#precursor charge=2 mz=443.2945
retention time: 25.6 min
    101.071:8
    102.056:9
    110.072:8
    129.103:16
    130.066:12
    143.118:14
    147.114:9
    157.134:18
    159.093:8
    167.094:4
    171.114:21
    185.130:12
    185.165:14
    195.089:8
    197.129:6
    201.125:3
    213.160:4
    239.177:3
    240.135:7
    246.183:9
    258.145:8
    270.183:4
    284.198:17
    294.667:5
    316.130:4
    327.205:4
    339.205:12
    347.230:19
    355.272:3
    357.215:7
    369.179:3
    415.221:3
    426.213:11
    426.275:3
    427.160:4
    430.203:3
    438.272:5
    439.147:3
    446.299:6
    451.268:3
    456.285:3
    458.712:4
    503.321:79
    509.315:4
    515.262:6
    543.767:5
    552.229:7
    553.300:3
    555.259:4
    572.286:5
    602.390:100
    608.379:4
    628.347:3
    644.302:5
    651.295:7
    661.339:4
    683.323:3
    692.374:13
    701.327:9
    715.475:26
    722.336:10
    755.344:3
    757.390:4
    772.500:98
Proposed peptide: LGIVGVTVK
Posterior probability: 0.99
PTMs: none
Elemental formula: C41H76N10O11
Theoretical neutral mass: 884.5695 Da
Precursor mass error: +5.6 ppm
Explained intensity: 64%
Cleavages seen: 8 of 8
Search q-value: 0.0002
Observed mass: 884.574 Da
Assigned peaks:
    101.071:8 "n/a"
    102.056:9 "n/a"
    110.072:8 "n/a"
    129.103:16 "y1-H2O"
    130.066:12 "n/a"
    143.118:14 "a2"
    147.114:9 "y1"
    157.134:18 "n/a"
    159.093:8 "n/a"
    167.094:4 "n/a"
    171.114:21 "b2"
    185.130:12 "n/a"
    185.165:14 "int IV-CO"
    195.089:8 "n/a"
    197.129:6 "n/a"
    201.125:3 "int VT"
    213.160:4 "int IV"
    239.177:3 "n/a"
    240.135:7 "int GVT-H2O"
    246.183:9 "y2"
    258.145:8 "int GVT"
    270.183:4 "int GIV"
    284.198:17 "b3"
    294.667:5 "n/a"
    316.130:4 "n/a"
    327.205:4 "int GIVG"
    339.205:12 "n/a"
    347.230:19 "y3"
    355.272:3 "n/a"
    357.215:7 "int VGVT"
    369.179:3 "n/a"
    415.221:3 "n/a"
    426.213:11 "n/a"
    426.275:3 "n/a"
    427.160:4 "n/a"
    430.203:3 "n/a"
    438.272:5 "n/a"
    439.147:3 "n/a"
    446.299:6 "y4"
    451.268:3 "n/a"
    456.285:3 "n/a"
    458.712:4 "n/a"
    503.321:79 "y5"
    509.315:4 "n/a"
    515.262:6 "n/a"
    543.767:5 "n/a"
    552.229:7 "n/a"
    553.300:3 "n/a"
    555.259:4 "n/a"
    572.286:5 "n/a"
    602.390:100 "y6"
    608.379:4 "n/a"
    628.347:3 "n/a"
    644.302:5 "n/a"
    651.295:7 "n/a"
    661.339:4 "n/a"
    683.323:3 "n/a"
    692.374:13 "n/a"
    701.327:9 "n/a"
    715.475:26 "y7"
    722.336:10 "n/a"
    755.344:3 "n/a"
    757.390:4 "n/a"
    772.500:98 "y8"

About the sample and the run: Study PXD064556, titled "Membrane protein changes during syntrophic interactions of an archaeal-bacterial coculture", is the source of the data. The study covers Nitratidesulfovibrio vulgaris str. Hildenborough and Methanococcus maripaludis S2. Conditions of this sample: material: whole cells; medium: CCMA medium, anaerobic, 37 °C; time: stationary phase. The protease used was trypsin. MS2 spectra: HCD, acquired on Orbitrap Exploris 480.